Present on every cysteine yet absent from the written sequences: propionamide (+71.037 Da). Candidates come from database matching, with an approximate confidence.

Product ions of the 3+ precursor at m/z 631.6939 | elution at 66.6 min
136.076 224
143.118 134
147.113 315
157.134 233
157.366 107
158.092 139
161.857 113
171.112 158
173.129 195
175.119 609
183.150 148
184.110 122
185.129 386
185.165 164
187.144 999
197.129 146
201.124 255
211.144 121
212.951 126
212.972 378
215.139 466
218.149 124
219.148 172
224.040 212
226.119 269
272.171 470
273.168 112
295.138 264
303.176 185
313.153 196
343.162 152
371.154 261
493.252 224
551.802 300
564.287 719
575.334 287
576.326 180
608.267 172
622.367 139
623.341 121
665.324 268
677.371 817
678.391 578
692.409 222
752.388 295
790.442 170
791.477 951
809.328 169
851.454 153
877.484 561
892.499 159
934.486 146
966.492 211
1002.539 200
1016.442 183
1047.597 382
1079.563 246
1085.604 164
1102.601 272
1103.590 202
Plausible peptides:
1. TLLQHVVPQSLLAW(+3.99)QR: fairly high, 90%
Modifications: oxidation to kynurenine on W14
Chemical formula: C86H141N25O23
Calculated mass: 1892.0632 Da
Intensity explained: 54%
Backbone bonds with an ion: 9 of 15
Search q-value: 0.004
From protein: Phospholipase B-like 1 (PLBD1, Q9GL30)
Protein positions: 307-322
Measured neutral mass: 1892.060 Da
Explained peaks:
internal LA-CO 157.13
y_1-NH3 158.09
internal SL-CO 173.13
y_1 175.12
internal LA 185.13
a_2 187.14
b_2-H2O 197.13
internal SL 201.12
b_2 215.14
internal PQ 226.12
internal PQS-H2O 295.14
y_2 303.18
internal PQS 313.15
y_3 493.25
y_9^2 551.80
y_4 564.29
b_5-H2O 575.33
y_5 677.37
b_6 692.41
b_7 791.48
y_7 877.48
b_10-H2O 1085.60
y_9 1102.60

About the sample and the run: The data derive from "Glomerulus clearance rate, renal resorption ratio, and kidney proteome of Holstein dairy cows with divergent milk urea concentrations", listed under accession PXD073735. The sample is from Bos taurus. Recorded for this sample: strain: German Holstein; material: kidney cortex and medulla; medium: total mixed ration, 15% crude protein. Proteins were proteolysed with trypsin. Instrument: Q Exactive HF.